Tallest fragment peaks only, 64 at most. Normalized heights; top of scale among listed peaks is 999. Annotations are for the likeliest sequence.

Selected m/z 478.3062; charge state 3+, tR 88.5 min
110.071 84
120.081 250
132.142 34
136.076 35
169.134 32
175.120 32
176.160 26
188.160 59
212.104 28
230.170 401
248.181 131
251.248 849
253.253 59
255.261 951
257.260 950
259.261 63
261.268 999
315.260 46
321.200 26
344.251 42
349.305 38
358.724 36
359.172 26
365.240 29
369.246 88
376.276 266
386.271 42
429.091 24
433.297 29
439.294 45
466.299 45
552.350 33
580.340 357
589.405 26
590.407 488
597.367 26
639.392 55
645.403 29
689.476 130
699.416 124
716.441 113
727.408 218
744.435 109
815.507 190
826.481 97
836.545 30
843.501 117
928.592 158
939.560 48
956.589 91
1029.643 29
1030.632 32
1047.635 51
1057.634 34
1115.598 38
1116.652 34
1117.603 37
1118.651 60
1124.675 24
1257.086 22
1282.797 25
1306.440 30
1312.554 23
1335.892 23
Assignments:
- 376.276: y1
- 590.407: y3
- 689.476: y4
- 836.545: y5
- 1047.635: y7
- 386.271: b1
- 597.367: b3
- 744.435: b4
- 843.501: b5
- 956.589: b6
- 1057.634: b7
- 466.299: b2-NH3
- 580.340: b3-NH3
- 727.408: b4-NH3
- 826.481: b5-NH3
- 939.560: b6-NH3
- 716.441: a4
- 815.507: a5
- 928.592: a6
- 1029.643: a7
- 359.172: PNF internal
- 120.081: immonium F
- 230.170: intact tag
Sequences that fit:
* (+229.16)-RPNFVITK(+229.16)	0.99
Mods: a TMT 6/10/11-plex tag on the N-terminus and a TMT 6/10/11-plex tag on K8
Chemical formula: C61[13C]8H115N15[15N]2O15
Theoretical neutral mass: 1431.8968 Da
Precursor error: +0.0 ppm
Bonds covered: 6 of 7
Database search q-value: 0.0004
From protein: Troponin T, fast skeletal muscle (MGAL_10B040486, A0A8B6H8S1)
Neutral mass: 1431.897 Da

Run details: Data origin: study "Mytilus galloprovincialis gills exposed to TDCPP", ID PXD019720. Sample from Mytilus galloprovincialis. Recorded for this sample: run type: fraction series; material: gills; mixed conditions: control, solvent control (acetone) and TDCPP 10 µg/L at 7 and 28 days; extract: high pH reversed-phase peptide fraction; fraction: fraction 8. Enzyme: trypsin. MS used: LTQ Orbitrap Elite.